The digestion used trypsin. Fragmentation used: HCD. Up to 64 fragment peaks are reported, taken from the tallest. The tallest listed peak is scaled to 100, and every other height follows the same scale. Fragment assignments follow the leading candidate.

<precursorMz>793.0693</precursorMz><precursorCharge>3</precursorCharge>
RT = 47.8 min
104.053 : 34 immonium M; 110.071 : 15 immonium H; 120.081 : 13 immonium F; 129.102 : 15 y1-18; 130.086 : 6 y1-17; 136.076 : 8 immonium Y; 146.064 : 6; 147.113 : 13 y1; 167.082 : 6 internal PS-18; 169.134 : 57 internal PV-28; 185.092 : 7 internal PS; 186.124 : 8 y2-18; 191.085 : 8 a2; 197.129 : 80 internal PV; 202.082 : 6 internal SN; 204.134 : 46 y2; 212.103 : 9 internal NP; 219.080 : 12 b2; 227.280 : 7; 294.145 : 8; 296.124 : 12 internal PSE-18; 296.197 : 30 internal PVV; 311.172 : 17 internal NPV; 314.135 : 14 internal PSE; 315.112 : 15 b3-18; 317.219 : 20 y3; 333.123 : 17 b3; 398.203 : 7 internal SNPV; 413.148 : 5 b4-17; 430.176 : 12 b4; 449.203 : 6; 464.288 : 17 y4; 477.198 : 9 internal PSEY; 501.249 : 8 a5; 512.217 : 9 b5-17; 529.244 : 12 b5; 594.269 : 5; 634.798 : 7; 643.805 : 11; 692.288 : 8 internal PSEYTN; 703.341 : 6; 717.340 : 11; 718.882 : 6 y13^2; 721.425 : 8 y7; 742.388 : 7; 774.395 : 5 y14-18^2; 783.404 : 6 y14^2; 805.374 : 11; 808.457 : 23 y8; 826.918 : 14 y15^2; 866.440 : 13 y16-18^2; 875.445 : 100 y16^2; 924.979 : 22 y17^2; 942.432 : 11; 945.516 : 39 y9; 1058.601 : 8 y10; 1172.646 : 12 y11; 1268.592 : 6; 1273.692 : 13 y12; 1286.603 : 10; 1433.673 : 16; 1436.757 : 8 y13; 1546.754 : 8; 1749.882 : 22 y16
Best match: MSNPVVPSEYTNIHSGTVFIGK
Assignment confidence: 0.99
Modified residues: none | Calculated monoisotopic mass: 2376.1784 Da | Explained intensity: 86% | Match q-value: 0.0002 | Precursor neutral mass: 2376.186 Da